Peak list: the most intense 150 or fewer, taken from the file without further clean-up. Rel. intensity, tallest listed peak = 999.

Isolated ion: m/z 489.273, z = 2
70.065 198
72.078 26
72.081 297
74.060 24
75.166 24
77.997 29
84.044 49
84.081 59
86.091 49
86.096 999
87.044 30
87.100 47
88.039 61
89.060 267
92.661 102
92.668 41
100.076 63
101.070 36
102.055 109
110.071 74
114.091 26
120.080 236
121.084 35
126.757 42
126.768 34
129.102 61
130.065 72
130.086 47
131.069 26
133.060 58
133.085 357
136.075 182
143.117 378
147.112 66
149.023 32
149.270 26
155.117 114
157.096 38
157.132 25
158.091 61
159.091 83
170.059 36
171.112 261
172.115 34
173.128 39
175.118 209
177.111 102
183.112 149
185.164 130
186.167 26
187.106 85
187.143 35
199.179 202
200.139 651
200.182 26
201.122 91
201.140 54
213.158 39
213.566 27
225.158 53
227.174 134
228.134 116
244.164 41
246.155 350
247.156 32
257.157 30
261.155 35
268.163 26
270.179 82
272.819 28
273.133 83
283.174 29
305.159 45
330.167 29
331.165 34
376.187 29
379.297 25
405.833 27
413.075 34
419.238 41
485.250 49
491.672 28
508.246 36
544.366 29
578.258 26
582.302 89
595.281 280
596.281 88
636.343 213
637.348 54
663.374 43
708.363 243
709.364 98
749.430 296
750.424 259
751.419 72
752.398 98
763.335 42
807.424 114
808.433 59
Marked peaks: 175.118 y1 +R, 246.155 y2 +A, 508.246 y4 +FD, 595.281 y5 +S, 708.363 y6 +I, 807.424 y7 +V, 171.112 b2 +GI, 270.179 b3 +V, 158.091 y1-17, 578.258 y5-17, 143.117 a2, 72.081 Imm-V, 86.096 Imm-L/I, 88.039 Imm-D, 120.080 Imm-F, 87.100 Imm-L/I iso1, 121.084 Imm-F iso1, 172.115 b2 iso1, 247.156 y2 iso1, 596.281 y5 iso1, 709.364 y6 iso1, 808.433 y7 iso1
Match: GIVISFDAR
Assignment confidence: 99%
Not ruled out: n/a
Molecular formula: C44H72N12O13
Bond coverage: 6 of 8
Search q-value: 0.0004
Protein match: Phosphopentomutase (PGM2, Q96G03)
Location: 100-108
Species: Homo sapiens
Residues the ladder does not order: G1-I2, F6-D7

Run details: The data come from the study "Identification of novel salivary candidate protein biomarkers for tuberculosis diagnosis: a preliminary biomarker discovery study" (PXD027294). The sample originates from Homo sapiens. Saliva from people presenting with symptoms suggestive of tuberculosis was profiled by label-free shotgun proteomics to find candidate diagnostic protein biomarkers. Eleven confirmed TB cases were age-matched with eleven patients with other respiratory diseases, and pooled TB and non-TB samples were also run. Sample conditions: material: saliva. The proteins were cleaved with trypsin. MS instrument: Q Exactive | fragmentation: HCD.